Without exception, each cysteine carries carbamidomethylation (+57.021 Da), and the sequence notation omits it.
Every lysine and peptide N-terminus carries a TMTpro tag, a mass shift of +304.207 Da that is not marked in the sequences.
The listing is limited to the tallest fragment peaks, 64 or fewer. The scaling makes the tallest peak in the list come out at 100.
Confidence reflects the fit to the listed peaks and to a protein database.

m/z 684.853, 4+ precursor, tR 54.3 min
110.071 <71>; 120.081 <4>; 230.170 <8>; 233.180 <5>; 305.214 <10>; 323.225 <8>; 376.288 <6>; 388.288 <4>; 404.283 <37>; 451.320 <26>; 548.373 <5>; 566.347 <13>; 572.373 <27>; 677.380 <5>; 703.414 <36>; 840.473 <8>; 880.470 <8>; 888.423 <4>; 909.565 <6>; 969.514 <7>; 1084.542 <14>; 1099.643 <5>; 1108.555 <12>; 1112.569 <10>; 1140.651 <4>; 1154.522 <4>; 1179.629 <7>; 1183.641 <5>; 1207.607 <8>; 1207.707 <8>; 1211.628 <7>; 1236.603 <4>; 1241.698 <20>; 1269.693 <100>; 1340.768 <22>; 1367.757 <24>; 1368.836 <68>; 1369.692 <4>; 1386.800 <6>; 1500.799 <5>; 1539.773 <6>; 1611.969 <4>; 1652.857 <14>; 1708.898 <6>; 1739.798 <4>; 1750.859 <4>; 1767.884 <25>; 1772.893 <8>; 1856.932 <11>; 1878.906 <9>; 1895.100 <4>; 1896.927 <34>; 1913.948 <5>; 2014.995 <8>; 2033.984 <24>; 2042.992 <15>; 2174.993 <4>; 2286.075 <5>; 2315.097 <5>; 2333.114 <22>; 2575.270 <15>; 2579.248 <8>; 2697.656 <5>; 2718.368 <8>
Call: VPAMHEDLFRPSGN[Deamidated]GEQDK
How sure: strong, 95%
Also possible: -
Modified residues: deamidation on N14 | Calculated monoisotopic mass: 2735.3834 Da | Backbone bonds with an ion: 13 of 18 | Protein: Evolutionarily conserved signaling intermediate in Toll pathway, mitochondrial (Ecsit, Q5XIC2) | Observed mass: 2735.383 Da | Order not shown by the fragments: P2-A3, F9-R10, P11-N14
Identified fragments: immonium H = 110.071, immonium F = 120.081, tag ion = 305.214, a1 = 376.288, b1 = 404.283, y1 = 451.320, y2 = 566.347, b3 = 572.373, y3-17 = 677.380, b4 = 703.414, b5 = 840.473, y5 = 880.470, b6 = 969.514, b7 = 1084.542, y9 = 1236.603, b10 = 1500.799, y11 = 1539.773, y12 = 1652.857, y13-17 = 1750.859, y13 = 1767.884, b14 = 1856.932, y14-18 = 1878.906, y14 = 1896.927, b15 = 1913.948, a16 = 2014.995, y15 = 2033.984, b16 = 2042.992, b18 = 2286.075, y18-18 = 2315.097, y18 = 2333.114

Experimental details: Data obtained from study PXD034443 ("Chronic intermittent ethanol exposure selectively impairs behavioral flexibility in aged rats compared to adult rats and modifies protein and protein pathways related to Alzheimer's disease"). Material from Rattus norvegicus was analysed. The protein sample was treated with trypsin for digestion. Run on Q Exactive HF.